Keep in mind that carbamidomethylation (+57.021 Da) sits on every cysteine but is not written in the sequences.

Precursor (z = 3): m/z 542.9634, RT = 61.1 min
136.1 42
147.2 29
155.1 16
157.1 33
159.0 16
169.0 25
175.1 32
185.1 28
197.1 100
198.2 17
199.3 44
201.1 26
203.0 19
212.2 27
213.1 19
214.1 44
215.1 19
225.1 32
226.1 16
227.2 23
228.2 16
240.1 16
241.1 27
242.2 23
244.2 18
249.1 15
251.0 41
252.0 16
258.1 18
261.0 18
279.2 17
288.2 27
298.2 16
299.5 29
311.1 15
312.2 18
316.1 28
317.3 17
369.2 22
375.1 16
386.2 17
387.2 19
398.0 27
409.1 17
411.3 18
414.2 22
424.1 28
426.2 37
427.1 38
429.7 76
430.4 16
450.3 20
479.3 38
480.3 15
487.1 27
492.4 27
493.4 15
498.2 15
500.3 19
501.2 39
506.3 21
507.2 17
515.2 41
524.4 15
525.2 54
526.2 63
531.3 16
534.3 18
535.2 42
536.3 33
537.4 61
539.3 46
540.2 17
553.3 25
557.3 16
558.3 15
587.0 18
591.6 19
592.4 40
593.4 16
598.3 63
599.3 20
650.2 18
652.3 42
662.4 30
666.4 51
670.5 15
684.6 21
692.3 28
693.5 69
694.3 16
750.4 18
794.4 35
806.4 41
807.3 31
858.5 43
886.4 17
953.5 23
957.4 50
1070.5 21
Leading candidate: QISDILYKLEYNK (secure, 99%)
PTMs: none
Monoisotopic mass: 1625.8665 Da
Precursor error: +1.2 ppm
Cleavages seen: 10 of 12
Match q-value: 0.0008
Protein: Nebulin (NEB, P20929)
Residues: 7171-7183
Organism: Homo sapiens
Fragment assignments: y11²⁺ at 693.5, y5 at 666.4, y7 at 957.4, a2 at 214.1, immonium Y at 136.1, y9²⁺ at 592.4, y7²⁺ at 479.3, b4-H2O at 426.2, y6 at 794.4, y1 at 147.2, y3 at 424.1, y6²⁺ at 398.0, y4 at 553.3, y8 at 1070.5, y2 at 261.0, b5 at 557.3, b3-H2O at 311.1, b6 at 670.5

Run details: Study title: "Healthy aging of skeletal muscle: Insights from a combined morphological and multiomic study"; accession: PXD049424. Biological source: Homo sapiens. The protein sample was treated with trypsin for digestion. Setup: Orbitrap Fusion Lumos, HCD. Low-resolution MS/MS; allow 0.5 m/z on fragment masses.